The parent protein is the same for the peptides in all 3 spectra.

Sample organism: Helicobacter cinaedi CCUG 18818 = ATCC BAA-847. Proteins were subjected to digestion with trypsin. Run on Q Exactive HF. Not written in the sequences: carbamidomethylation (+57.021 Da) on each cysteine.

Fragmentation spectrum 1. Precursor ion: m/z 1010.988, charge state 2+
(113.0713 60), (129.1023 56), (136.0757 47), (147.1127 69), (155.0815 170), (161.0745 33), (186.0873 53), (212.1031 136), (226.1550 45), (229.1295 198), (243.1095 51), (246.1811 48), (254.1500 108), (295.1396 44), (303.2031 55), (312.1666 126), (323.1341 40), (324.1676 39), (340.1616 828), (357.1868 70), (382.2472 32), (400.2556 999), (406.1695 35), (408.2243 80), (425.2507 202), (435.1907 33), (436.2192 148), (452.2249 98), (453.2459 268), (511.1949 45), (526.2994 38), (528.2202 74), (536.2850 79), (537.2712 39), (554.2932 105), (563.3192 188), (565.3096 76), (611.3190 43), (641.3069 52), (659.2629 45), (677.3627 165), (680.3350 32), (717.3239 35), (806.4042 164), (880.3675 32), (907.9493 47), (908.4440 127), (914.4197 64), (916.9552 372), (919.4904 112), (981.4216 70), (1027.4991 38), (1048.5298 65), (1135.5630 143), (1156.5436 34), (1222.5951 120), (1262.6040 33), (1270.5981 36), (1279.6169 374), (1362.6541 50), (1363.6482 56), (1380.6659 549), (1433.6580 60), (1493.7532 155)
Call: GMPGGQITGSSEIENYPGVK, high
Peak labels:
| m/z | ion |
|---|---|
| 129.1023 | y1-H2O |
| 136.0757 | Imm-Y |
| 147.1127 | y1 |
| 155.0815 | internal PG |
| 161.0745 | a2 |
| 186.0873 | internal GQ |
| 212.1031 | internal PGG |
| 243.1095 | internal GGQ |
| 246.1811 | y2 |
| 254.1500 | internal PGV |
| 303.2031 | y3 |
| 340.1616 | internal PGGQ |
| 382.2472 | y4-H2O |
| 400.2556 | y4 |
| 453.2459 | internal PGGQI |
| 511.1949 | b6-NH3 |
| 528.2202 | b6 |
| 554.2932 | internal PGGQIT |
| 563.3192 | y5 |
| 641.3069 | b7 |
| 677.3627 | y6 |
| 806.4042 | y7 |
| 907.9493 | y18-H2O^2+ |
| 908.4440 | y18-NH3^2+ |
| 916.9552 | y18^2+ |
| 919.4904 | y8 |
| 1048.5298 | y9 |
| 1135.5630 | y10 |
| 1222.5951 | y11 |
| 1279.6169 | y12 |
| 1362.6541 | y13-H2O |
| 1363.6482 | y13-NH3 |
| 1380.6659 | y13 |
| 1493.7532 | y14 |

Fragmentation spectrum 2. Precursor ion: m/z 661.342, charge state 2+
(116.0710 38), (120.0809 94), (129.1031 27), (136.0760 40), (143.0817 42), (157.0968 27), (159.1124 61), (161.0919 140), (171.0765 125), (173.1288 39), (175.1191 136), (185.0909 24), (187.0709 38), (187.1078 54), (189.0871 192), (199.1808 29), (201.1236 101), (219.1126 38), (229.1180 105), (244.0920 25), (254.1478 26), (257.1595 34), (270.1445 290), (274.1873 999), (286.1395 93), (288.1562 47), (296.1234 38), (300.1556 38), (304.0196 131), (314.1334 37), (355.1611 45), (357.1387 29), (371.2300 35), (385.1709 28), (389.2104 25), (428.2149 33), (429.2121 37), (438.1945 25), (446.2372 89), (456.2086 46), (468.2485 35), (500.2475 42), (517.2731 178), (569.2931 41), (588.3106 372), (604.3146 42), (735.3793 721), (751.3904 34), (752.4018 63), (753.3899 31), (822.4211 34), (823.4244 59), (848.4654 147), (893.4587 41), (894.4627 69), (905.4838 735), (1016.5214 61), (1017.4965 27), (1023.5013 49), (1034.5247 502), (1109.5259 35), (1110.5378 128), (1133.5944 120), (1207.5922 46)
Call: TSVEGLFAAGDVR, high
Peak labels:
| m/z | ion |
|---|---|
| 120.0809 | Imm-F |
| 143.0817 | internal AA |
| 159.1124 | internal SV-CO |
| 161.0919 | a2 |
| 171.0765 | b2-H2O |
| 175.1191 | y1 |
| 187.0709 | internal EG |
| 187.1078 | internal SV |
| 189.0871 | b2 |
| 201.1236 | internal VE-CO |
| 219.1126 | internal FA |
| 229.1180 | internal VE |
| 244.0920 | internal AGD |
| 257.1595 | y2-NH3 |
| 270.1445 | b3-H2O |
| 274.1873 | y2 |
| 286.1395 | internal VEG |
| 288.1562 | b3 |
| 300.1556 | internal EGL |
| 389.2104 | y3 |
| 429.2121 | y4-NH3 |
| 446.2372 | y4 |
| 456.2086 | b5-H2O |
| 500.2475 | y5-NH3 |
| 517.2731 | y5 |
| 569.2931 | b6-H2O |
| 588.3106 | y6 |
| 735.3793 | y7 |
| 848.4654 | y8 |
| 905.4838 | y9 |
| 1016.5214 | y10-H2O |
| 1017.4965 | y10-NH3 |
| 1034.5247 | y10 |
| 1133.5944 | y11 |

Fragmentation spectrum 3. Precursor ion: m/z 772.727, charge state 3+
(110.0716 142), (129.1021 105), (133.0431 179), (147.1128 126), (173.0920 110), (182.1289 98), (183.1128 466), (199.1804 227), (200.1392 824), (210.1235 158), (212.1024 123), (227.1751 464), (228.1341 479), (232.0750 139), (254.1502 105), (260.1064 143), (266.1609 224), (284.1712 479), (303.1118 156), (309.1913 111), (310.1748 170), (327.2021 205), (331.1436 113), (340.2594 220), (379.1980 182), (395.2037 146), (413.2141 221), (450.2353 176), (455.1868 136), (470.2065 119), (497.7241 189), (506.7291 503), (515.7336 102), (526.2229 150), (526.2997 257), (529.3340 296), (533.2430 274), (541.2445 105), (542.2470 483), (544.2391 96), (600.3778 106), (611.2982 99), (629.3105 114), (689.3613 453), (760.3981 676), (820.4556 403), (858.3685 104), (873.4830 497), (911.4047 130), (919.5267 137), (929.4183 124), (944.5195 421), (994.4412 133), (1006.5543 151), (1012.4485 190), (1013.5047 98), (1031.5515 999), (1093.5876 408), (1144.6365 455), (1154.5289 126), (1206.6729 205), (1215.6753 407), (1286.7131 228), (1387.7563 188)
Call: QVVCAAGDGATAALSAIAYLEHK, high
Peak labels:
| m/z | ion |
|---|---|
| 110.0716 | Imm-H |
| 129.1021 | y1-H2O |
| 133.0431 | Imm-C(cam) |
| 147.1128 | y1 |
| 173.0920 | internal AT |
| 200.1392 | a2 |
| 210.1235 | b2-H2O |
| 228.1341 | b2 |
| 232.0750 | internal CA |
| 260.1064 | internal VC |
| 266.1609 | y2-H2O |
| 284.1712 | y2 |
| 303.1118 | internal CAA |
| 309.1913 | b3-H2O |
| 310.1748 | b3-NH3 |
| 327.2021 | b3 |
| 331.1436 | internal VCA |
| 395.2037 | y3-H2O |
| 413.2141 | y3 |
| 470.2065 | b4-NH3 |
| 526.2997 | y4 |
| 541.2445 | b5-NH3 |
| 611.2982 | b6-H2O |
| 629.3105 | b6 |
| 689.3613 | y5 |
| 760.3981 | y6 |
| 873.4830 | y7 |
| 911.4047 | b10-H2O |
| 929.4183 | b10 |
| 944.5195 | y8 |
| 1012.4485 | b11-H2O |
| 1031.5515 | y9 |
| 1144.6365 | y10 |
| 1154.5289 | b13-H2O |
| 1215.6753 | y11 |
| 1286.7131 | y12 |
| 1387.7563 | y13 |
Further peaks fit a co-eluting peptide: LLLLSSVGYAPTALK, 2+, precursor 773.47. Ions: b2 227.1751, b3 340.2594, y5 529.3340, y8 820.4556, y9 919.5267, y10 1006.5543, y11 1093.5876, y12 1206.6729

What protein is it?
Thioredoxin reductase (trxB_1, A0AAI8MK11).

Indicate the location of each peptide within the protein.
GMPGGQITGSSEIENYPGVK (34-53), TSVEGLFAAGDVR (271-283), QVVCAAGDGATAALSAIAYLEHK (289-311).

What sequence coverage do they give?
The peptides include 56 of the 311 residues of the protein (18%).